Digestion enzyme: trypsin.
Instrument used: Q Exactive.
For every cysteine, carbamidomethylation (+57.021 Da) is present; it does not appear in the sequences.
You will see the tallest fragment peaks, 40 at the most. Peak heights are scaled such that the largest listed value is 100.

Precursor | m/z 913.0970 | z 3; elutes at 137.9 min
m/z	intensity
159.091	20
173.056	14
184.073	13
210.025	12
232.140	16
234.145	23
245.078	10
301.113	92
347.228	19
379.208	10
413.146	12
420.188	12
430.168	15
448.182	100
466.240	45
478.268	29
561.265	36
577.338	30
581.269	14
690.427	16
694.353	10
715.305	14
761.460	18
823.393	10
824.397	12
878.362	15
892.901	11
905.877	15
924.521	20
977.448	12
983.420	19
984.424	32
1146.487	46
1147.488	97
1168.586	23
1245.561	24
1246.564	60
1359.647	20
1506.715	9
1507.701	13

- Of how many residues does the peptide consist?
  Residue count: 24.

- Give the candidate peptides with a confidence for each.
  WGADVDAYVVDTNYDEYAIVMLSK
Confidence: almost certain

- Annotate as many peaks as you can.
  [(577.338, "y5"), (478.268, "y4"), (1168.586, "y10"), (234.145, "y2"), (159.091, "imm W"), (924.521, "y8"), (347.228, "y3"), (761.460, "y7"), (690.427, "y6"), (878.362, "b8"), (430.168, "b4"), (715.305, "b7"), (977.448, "b9")]

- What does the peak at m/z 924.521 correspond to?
  The m/z 924.521 peak is y8, meaning the last 8 residues (YAIVMLSK), charge 1+.

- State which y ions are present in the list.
  y2, y3, y4, y5, y6, y7, y8 and y10.

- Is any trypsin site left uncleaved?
  Zero missed sites.